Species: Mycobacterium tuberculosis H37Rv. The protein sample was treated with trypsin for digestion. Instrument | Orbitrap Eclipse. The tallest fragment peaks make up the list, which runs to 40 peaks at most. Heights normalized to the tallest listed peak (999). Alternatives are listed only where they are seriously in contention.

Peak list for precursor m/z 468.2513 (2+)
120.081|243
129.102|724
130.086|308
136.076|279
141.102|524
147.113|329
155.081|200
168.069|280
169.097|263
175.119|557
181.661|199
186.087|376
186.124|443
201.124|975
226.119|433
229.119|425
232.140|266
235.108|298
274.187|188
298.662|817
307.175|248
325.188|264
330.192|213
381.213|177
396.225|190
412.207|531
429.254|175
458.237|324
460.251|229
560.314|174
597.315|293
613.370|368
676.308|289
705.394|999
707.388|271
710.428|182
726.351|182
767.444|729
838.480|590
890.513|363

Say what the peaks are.
120.081 -> Imm-F | 175.119 -> y1 | 201.124 -> a2 | 229.119 -> b2 | 232.140 -> y2 | 560.314 -> y6 | 707.388 -> y7

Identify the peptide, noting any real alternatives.
VEFGIASGR
P(correct): 99%

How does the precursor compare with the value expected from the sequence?
Calculated m/z 468.2509 implies an error of +0.9 ppm.

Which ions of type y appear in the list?
y1, y2, y6 and y7.

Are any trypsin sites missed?
No missed sites.

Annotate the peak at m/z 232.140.
The ion at m/z 232.140 is y2, corresponding to the last 2 residues (GR), charge 1+.